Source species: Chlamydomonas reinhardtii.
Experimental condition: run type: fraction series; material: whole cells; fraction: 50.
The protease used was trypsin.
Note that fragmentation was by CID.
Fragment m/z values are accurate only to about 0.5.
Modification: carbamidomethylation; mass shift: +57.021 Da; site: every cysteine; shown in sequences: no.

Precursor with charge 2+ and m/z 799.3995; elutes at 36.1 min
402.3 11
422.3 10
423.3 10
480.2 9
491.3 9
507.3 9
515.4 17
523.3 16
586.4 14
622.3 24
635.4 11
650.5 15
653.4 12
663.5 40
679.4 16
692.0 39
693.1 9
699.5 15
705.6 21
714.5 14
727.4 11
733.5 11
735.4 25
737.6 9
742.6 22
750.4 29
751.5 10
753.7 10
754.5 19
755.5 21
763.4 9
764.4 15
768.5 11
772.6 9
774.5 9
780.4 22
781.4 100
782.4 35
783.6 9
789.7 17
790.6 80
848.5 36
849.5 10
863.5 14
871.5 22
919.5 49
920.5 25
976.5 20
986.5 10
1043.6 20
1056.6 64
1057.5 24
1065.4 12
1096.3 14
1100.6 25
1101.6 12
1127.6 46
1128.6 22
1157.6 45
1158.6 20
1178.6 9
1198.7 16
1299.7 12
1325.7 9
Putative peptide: GGTGPAGGGDGDLALQVR
Estimated confidence: 99%
Mods: none
Calculated mass: 1596.7856 Da
Share of listed intensity explained: 34%
Cleavages seen: 12 of 17
Source protein: Uncharacterized protein (CHLRE_06g307250v5, A0A2K3DRE9)
Protein's organism: Chlamydomonas reinhardtii
Measured neutral mass: 1596.784 Da
Identified fragments:
402.3 11 y(3)
422.3 10 unknown
423.3 10 b(6)-H2O
480.2 9 b(7)-H2O
491.3 9 unknown
507.3 9 unknown
515.4 17 y(4)
523.3 16 unknown
586.4 14 y(5)
622.3 24 unknown
635.4 11 unknown
650.5 15 unknown
653.4 12 unknown
663.5 40 y(14)++
679.4 16 unknown
692.0 39 y(15)++
693.1 9 unknown
699.5 15 y(6)
705.6 21 unknown
714.5 14 unknown
727.4 11 b(10)
733.5 11 unknown
735.4 25 unknown
737.6 9 unknown
742.6 22 y(16)++
750.4 29 unknown
751.5 10 unknown
753.7 10 unknown
754.5 19 unknown
755.5 21 unknown
763.4 9 unknown
764.4 15 unknown
768.5 11 unknown
772.6 9 unknown
774.5 9 unknown
780.4 22 unknown
781.4 100 unknown
782.4 35 unknown
783.6 9 unknown
789.7 17 unknown
790.6 80 p-H2O++
848.5 36 unknown
849.5 10 unknown
863.5 14 unknown
871.5 22 y(8)
919.5 49 unknown
920.5 25 unknown
976.5 20 unknown
986.5 10 y(9)
1043.6 20 y(10)
1056.6 64 unknown
1057.5 24 unknown
1065.4 12 b(14)-H2O
1096.3 14 unknown
1100.6 25 y(11)
1101.6 12 y(11) M+1
1127.6 46 unknown
1128.6 22 unknown
1157.6 45 y(12)
1158.6 20 y(12) M+1
1178.6 9 b(15)-H2O
1198.7 16 unknown
1299.7 12 unknown
1325.7 9 y(14)